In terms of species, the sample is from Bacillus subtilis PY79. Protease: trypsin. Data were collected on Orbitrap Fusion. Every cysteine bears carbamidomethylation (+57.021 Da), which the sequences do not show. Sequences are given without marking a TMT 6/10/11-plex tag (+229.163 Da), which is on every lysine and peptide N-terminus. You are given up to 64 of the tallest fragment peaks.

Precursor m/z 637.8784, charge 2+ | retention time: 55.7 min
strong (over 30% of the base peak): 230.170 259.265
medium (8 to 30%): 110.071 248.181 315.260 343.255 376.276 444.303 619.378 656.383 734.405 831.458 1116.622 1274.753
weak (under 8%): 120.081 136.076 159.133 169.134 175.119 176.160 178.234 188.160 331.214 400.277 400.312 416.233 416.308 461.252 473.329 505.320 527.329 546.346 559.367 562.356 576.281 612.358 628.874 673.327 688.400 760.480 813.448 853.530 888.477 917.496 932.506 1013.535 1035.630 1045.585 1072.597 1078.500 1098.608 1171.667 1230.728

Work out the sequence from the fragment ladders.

The neutral mass of the precursor (m/z 637.8784, 2+) is 1273.742 Da.

y ladder as read from the C-terminus, with water plus a proton (19.018) as the base:
y1 376.276: +357.258 = K(+229.16)
y2 562.356: +186.080 = W
y3 619.378: +57.022 = G
y4 734.405: +115.027 = a gap consistent with D
y5 831.458: +97.053 = P
y6 932.506: +101.048 = T
Step from the last y ion to MH+: 342.24 = L/I with the terminal +229.16

Beginning at a proton (1.007), read the b ions from the N-terminus:
b1 343.255: +342.248 = L/I with the terminal +229.16
b2 444.303: +101.048 = T
b4 656.383: +212.080 = a gap, perhaps D + P
MH+ - H2O - last b ion: 600.36 = a stretch of undetermined residues

These singly charged ions give only part of the sequence: LTP{115.027}GWK. L is written for L/I.

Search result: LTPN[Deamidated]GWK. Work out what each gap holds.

Gap 115.027 -> N[Deamidated] (115.027)
The whole peptide comes to 1273.744 Da, against 1273.742 measured.

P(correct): 0.99
Labelled peaks:
230.170 → intact tag
315.260 → a1
343.255 → b1
376.276 → y1
416.233 → y5^2
416.308 → a2
444.303 → b2
562.356 → y2
619.378 → y3
628.874 → parent-H2O^2
656.383 → b4
734.405 → y4
831.458 → y5
932.506 → y6
1274.753 → parent